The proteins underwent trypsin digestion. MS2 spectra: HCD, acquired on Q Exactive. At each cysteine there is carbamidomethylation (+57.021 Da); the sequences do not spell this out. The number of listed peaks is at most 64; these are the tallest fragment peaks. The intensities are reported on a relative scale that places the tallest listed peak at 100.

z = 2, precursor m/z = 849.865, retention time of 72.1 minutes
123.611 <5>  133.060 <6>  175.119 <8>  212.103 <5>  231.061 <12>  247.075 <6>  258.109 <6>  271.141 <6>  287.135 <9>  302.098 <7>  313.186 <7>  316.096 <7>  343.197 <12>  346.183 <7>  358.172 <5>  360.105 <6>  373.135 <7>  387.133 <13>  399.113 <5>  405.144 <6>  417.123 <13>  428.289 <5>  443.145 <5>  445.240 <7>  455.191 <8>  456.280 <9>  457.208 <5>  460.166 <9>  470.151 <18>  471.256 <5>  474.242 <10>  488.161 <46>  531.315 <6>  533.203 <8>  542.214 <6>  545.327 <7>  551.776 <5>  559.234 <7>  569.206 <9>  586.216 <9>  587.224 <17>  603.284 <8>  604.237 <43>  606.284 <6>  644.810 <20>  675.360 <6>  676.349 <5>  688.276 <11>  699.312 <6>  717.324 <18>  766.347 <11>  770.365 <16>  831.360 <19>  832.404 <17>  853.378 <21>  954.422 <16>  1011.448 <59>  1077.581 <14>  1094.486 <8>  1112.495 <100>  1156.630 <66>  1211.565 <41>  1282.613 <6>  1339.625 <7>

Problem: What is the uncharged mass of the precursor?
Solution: 1697.715 Da [(m/z − 1.00728) × 2].

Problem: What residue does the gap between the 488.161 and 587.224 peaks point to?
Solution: They sit 99.063 apart, and that matches valine (V) (residue mass 99.068).

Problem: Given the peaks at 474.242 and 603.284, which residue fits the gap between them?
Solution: Gap 129.042: glutamate (E), residue mass 129.043.

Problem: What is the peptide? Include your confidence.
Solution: DDQ[+0.9840]GAVTGTSYEQGNR (0.99)

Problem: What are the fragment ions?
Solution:
- 175.12: y1
- 346.18: y3
- 474.24: y4
- 603.28: y5
- 766.35: y6
- 853.38: y7
- 954.42: y8
- 1011.45: y9
- 1112.50: y10
- 1211.57: y11
- 606.28: y11(2+)
- 1339.63: y13
- 231.06: b2
- 360.11: b3
- 417.12: b4
- 488.16: b5
- 587.22: b6
- 688.28: b7
- 1094.49: y10-18
- 399.11: b4-18
- 470.15: b5-18
- 460.17: a5
- 559.23: a6
- 258.11: internal-EQ
- 302.10: internal-DQ[+0.9840]G
- 373.14: internal-DQ[+0.9840]GA

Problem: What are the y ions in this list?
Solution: y1, y3, y4, y5, y6, y7, y8, y9, y10, y11 and y13.

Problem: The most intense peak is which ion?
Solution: m/z 1112.495 corresponds to y10, i.e. the last 10 residues (TGTSYEQGNR), charge 1+.